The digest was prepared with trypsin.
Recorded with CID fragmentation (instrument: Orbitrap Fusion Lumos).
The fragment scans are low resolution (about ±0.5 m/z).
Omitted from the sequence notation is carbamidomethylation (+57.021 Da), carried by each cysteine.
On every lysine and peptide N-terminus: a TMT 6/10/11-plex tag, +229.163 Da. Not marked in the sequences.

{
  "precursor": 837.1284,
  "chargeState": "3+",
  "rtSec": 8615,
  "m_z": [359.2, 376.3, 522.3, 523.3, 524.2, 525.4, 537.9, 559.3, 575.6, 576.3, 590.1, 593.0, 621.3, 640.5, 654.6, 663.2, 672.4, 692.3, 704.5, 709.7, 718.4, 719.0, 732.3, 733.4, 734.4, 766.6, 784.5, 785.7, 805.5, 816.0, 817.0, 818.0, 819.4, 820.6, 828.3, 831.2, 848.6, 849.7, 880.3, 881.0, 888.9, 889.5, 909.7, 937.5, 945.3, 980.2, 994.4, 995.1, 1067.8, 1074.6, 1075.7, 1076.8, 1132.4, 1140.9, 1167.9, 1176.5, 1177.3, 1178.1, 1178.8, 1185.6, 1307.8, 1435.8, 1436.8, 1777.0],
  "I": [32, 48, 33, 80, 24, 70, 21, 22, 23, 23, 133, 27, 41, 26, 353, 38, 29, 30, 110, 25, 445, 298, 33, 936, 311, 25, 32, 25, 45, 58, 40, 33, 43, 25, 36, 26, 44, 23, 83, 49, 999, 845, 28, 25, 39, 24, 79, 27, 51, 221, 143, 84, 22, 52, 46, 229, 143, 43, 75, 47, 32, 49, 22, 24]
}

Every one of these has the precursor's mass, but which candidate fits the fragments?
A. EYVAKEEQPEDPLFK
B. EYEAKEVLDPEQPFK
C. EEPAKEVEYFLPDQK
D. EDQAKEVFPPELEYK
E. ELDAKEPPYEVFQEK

A fits best.

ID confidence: 99%
Peak assignments: 376.3 y1, 523.3 y2, 733.4 y4, 848.6 y5, 1074.6 y7, 537.9 y7++, 909.7 y11++, 995.1 y13++, 359.2 b1, 522.3 b2, 621.3 b3, 692.3 b4, 525.4 b5++, 1178.8 b6, 590.1 b6++, 1307.8 b7, 654.6 b7++, 1435.8 b8, 718.4 b8++, 1777.0 b11, 888.9 b11++, 937.5 b12++, 1185.6 y8-NH3, 880.3 b11-H2O++ or b11-NH3++, 524.2 y2 isotope, 734.4 y4 isotope, 849.7 y5 isotope, 1075.7 y7 isotope, 1436.8 b8 isotope